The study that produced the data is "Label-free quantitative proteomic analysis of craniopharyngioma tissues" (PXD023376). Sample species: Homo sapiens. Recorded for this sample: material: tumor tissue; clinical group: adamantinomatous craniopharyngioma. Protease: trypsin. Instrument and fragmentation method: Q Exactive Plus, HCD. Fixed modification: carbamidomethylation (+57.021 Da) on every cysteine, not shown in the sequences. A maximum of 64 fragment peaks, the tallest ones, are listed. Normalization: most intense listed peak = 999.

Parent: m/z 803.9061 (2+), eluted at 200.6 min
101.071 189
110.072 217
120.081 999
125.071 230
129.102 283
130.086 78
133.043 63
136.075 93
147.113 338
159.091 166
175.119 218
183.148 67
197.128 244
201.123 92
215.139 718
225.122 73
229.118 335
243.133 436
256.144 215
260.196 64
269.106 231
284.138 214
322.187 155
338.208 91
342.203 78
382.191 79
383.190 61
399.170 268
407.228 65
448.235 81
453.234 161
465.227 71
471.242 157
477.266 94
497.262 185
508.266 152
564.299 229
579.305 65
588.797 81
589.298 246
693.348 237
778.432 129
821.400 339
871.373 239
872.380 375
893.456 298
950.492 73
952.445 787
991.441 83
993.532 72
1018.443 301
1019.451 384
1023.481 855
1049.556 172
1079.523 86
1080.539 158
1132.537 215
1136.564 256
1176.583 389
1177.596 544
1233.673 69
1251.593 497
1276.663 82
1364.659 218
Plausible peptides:
1. ELLDLAMQNAWFR 0.99
Modifications: none | Molecular formula: C73H111N19O20S | Bonds covered: 11 of 12 | Source protein: ATP-dependent RNA helicase DDX42 (DDX42, Q86XP3) | Protein positions: 627-639
Identified fragments: 101.071 -> Q immonium; 120.081 -> F immonium; 159.091 -> W immonium; 175.119 -> y1; 201.123 -> LD-CO internal; 215.139 -> a2; 225.122 -> b2-H2O; 229.118 -> LD internal; 243.133 -> b2; 322.187 -> y2; 338.208 -> b3-H2O; 342.203 -> LLD internal; 453.234 -> b4-H2O; 471.242 -> b4; 508.266 -> y3; 579.305 -> y4; 693.348 -> y5; 821.400 -> y6; 952.445 -> y7; 1023.481 -> y8; 1136.564 -> y9; 1251.593 -> y10